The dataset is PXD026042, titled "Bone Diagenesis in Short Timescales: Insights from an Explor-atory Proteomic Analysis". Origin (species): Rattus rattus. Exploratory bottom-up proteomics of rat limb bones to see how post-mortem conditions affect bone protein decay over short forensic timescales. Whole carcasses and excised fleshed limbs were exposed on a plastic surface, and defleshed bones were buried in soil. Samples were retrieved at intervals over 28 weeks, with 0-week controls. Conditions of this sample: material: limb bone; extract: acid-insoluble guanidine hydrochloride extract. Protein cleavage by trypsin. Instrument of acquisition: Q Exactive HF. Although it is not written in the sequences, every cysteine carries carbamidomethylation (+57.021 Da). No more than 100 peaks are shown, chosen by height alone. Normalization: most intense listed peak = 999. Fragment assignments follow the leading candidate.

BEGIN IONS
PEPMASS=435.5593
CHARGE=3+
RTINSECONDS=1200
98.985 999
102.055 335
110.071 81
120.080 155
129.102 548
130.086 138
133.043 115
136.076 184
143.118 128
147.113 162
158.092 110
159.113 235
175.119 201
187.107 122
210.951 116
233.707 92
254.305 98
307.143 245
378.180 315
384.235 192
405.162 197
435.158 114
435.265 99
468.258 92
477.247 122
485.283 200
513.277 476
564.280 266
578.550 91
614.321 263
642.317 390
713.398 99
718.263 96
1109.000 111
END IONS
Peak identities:
129.102	y1-H2O
513.277	b5
642.317	b6
102.055	immonium E
378.180	y3
564.280	y5
614.321	a6
307.143	y2
485.283	a5
384.235	b4
147.113	y1
130.086	y1-NH3
477.247	y4
133.043	immonium C(cam)
Best candidate: RLGGEEVSVACK 0.99
Modified residues: only the fixed ones; Chemical formula: C53H93N17O19S; Monoisotopic mass: 1303.6554 Da; Share of listed intensity explained: 52%; Bonds covered: 8 of 11; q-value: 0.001; Source protein: Alpha-2-HS-glycoprotein (Ahsg, P24090); Observed mass: 1303.656 Da; Cleavage: one end was not made by the enzyme